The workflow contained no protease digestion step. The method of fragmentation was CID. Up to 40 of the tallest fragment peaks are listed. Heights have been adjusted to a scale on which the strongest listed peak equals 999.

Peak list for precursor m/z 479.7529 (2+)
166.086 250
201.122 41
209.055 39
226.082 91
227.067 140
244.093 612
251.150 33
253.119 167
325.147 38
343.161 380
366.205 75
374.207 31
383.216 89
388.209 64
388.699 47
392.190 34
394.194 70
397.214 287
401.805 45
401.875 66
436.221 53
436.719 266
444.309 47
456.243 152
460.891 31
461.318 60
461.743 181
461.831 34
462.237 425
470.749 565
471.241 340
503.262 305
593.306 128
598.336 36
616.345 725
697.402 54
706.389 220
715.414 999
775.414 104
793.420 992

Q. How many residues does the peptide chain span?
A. The peptide has 8 residues.

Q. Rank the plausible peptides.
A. DQVLHLSF 0.99

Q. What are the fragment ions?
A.
- y6, 715.414
- b7, 793.420
- y5, 616.345
- b2, 244.093
- prec-H2O++, 470.749
- b3, 343.161
- prec-NH3++, 471.241
- y4, 503.262
- b7++, 397.214
- y1, 166.086
- b6, 706.389
- y2, 253.119
- b4, 456.243
- b2-NH3, 227.067
- b5, 593.306
- b7-H2O, 775.414
- b2-H2O, 226.082
- y3, 366.205
- b7-H2O++, 388.209
- y6-H2O, 697.402
- b7-NH3++, 388.699
- int LS, 201.122
- b3-H2O, 325.147
- y5-H2O, 598.336
- int LH, 251.150

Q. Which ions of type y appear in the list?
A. y1, y2, y3, y4, y5 and y6.

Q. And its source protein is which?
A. F-box/WD repeat-containing protein 5 (FBXW5, Q969U6), residues 93 to 100.

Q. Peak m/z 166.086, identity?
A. The signal at m/z 166.086 is annotated y1: the last residue (F), charge 1+.